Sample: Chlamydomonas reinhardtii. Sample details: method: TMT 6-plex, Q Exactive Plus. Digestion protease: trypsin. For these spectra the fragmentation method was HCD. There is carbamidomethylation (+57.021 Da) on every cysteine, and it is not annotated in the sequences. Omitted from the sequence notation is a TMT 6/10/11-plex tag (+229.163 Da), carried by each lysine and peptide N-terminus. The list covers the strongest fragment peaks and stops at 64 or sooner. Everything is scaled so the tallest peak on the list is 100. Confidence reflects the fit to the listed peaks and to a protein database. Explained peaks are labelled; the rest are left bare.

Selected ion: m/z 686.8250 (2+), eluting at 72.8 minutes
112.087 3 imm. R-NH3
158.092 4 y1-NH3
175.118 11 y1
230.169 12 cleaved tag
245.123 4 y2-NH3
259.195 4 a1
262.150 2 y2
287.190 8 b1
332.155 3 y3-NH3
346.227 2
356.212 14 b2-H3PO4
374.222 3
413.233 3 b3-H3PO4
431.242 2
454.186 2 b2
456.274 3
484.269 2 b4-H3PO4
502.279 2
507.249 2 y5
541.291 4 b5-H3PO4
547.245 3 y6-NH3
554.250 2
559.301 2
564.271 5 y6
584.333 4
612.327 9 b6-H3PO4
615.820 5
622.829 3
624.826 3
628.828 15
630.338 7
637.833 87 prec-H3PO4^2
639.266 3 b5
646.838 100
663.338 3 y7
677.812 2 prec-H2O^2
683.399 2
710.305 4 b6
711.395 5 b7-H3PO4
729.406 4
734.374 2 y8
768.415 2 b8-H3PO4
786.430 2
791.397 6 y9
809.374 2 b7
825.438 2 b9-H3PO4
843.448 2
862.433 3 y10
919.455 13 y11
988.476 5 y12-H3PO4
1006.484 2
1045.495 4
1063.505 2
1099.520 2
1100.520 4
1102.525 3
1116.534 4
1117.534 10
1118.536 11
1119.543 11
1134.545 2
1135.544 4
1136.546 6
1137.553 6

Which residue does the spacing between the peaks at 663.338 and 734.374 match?
Gap: 71.036 | Match: alanine (A) | Residue mass: 71.037

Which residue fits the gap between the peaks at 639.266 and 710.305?
The residue matching the gap of 71.039 is alanine (A), residue mass 71.037.

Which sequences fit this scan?
GS[+79.9663]GAGAVGGTSSR (99%)

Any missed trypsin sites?
No, none.